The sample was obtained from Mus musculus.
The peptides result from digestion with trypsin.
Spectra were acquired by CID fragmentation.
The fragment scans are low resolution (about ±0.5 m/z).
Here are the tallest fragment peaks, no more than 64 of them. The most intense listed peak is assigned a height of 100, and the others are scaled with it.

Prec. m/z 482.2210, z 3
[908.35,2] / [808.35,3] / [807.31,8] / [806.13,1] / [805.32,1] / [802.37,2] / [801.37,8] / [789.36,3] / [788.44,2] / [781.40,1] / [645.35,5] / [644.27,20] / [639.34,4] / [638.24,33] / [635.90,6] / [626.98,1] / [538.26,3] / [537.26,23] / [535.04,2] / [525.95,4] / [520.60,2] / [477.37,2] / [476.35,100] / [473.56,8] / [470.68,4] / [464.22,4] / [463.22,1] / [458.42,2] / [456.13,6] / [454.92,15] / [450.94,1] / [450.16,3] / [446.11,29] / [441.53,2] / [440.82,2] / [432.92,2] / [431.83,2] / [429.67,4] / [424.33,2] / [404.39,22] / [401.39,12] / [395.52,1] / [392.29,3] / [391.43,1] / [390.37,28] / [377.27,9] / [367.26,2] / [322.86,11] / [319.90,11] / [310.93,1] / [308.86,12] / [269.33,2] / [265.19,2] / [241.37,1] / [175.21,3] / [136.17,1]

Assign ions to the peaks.
175.21 is y1, 377.27 is y3, 537.26 is y4, 269.33 is y4++, 638.24 is y5, 319.90 is y5++, 801.37 is y6, 401.39 is y6++, 367.26 is b1, 644.27 is b4, 322.86 is b4++, 807.31 is b5, 404.39 is b5++, 454.92 is b6++, 635.90 is b9++, 392.29 is y6-H2O++, 789.36 is b5-H2O, 476.35 is precursor-H2O+++, 538.26 is y4 iso1, 639.34 is y5 iso1, 645.35 is b4 iso1, 802.37 is y6 iso1, 808.35 is b5 iso1

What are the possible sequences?
[TMT6plex]-HGGYYTC[Carbamidomethyl]SDR [0.99]